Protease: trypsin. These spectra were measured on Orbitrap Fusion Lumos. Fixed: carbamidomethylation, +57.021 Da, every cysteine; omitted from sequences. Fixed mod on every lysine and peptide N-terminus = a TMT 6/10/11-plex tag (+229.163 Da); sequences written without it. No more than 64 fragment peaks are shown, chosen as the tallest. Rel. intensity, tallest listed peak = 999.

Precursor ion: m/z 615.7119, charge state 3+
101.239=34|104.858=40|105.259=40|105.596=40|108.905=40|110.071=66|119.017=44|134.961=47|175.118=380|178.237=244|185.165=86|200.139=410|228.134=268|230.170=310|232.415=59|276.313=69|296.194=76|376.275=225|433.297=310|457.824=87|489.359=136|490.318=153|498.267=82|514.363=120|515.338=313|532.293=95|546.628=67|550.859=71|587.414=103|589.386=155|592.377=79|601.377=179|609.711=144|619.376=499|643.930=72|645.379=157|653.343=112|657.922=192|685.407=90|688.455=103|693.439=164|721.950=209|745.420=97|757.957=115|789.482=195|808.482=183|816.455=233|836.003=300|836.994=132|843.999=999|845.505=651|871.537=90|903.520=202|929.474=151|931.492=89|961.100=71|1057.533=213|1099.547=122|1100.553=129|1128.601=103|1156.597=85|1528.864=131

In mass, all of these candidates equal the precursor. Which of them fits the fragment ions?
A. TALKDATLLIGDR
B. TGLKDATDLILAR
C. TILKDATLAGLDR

C fits best. Matched b and y ions: 5 for A, 3 for B and 12 for C.

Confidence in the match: 99%
What each peak is: 175.118 = y1 +R | 745.420 = y7 | 816.455 = y8 +A | 757.957 = y12^2 | 457.824 = b4^2 | 515.338 = b5^2 +D | 550.859 = b6^2 +A | 601.377 = b7^2 +T | 657.922 = b8^2 +L | 693.439 = b9^2 +A | 721.950 = b10^2 +G | 836.003 = b12^2 +LD | 592.377 = b7-H2O^2 | 609.711 = precursor-H2O^3 | 645.379 = int(KDAT) | 230.170 = whole tag